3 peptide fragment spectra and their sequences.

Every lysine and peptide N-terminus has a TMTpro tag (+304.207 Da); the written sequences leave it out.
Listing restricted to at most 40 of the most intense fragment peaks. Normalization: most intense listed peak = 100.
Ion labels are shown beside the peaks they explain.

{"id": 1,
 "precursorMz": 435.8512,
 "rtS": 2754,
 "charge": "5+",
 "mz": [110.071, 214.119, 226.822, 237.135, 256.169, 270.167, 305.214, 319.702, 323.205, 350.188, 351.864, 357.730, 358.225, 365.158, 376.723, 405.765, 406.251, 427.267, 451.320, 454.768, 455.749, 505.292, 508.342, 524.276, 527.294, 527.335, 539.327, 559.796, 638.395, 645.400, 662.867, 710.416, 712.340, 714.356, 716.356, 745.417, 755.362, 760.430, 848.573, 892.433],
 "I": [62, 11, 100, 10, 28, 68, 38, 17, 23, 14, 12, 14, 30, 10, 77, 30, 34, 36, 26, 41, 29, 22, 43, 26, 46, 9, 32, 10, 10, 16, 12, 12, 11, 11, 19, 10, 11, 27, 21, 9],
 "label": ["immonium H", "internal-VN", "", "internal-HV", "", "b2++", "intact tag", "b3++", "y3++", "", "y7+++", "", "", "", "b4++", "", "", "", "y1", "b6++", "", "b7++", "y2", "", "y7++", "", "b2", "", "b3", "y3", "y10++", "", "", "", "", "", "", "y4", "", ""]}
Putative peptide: PHVNVGTIGHVDHGK (0.99)
Modifications: only the fixed ones
Molecular formula: C84[13C]14H157N25[15N]4O26
Precursor mass error: -0.4 ppm
Explained intensity: 55%

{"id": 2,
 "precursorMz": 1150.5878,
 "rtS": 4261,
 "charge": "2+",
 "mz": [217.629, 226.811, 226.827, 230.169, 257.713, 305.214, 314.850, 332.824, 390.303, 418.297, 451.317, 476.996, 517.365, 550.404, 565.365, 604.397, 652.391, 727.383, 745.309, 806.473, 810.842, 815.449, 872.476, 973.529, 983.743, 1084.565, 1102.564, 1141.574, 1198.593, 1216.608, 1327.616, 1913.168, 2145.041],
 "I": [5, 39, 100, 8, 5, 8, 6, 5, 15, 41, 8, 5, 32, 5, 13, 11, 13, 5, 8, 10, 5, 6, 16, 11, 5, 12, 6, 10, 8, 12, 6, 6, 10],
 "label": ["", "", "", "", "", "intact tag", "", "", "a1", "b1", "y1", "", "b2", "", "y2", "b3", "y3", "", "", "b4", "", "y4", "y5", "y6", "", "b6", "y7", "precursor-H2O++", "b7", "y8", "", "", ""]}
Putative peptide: LVSW(ox)YDNETGYSNK (0.90)
Modifications: oxidation on W4
Molecular formula: C91[13C]14H156N20[15N]4O33
Precursor mass error: -0.3 ppm
Explained intensity: 51%

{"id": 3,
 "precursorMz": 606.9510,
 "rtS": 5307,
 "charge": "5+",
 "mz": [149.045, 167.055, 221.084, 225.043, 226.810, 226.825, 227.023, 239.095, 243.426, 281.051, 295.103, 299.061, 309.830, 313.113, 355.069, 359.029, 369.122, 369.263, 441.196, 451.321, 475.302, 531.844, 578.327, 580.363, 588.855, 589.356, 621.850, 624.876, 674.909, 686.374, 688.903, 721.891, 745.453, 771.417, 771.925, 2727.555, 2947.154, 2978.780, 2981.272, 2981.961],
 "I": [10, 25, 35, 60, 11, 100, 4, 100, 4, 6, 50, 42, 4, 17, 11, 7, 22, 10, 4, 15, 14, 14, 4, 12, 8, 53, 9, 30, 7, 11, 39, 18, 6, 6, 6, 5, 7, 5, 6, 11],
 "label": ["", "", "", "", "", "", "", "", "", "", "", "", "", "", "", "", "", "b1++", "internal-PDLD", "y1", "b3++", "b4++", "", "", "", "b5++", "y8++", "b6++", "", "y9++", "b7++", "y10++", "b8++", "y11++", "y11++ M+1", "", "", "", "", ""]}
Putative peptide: KPDLDAQLVAESIAQQLEK plus a sodium ion in place of a proton (+21.982 Da), site not determined (0.90)

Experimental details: Digested with trypsin. MS/MS acquired on Orbitrap Fusion Lumos.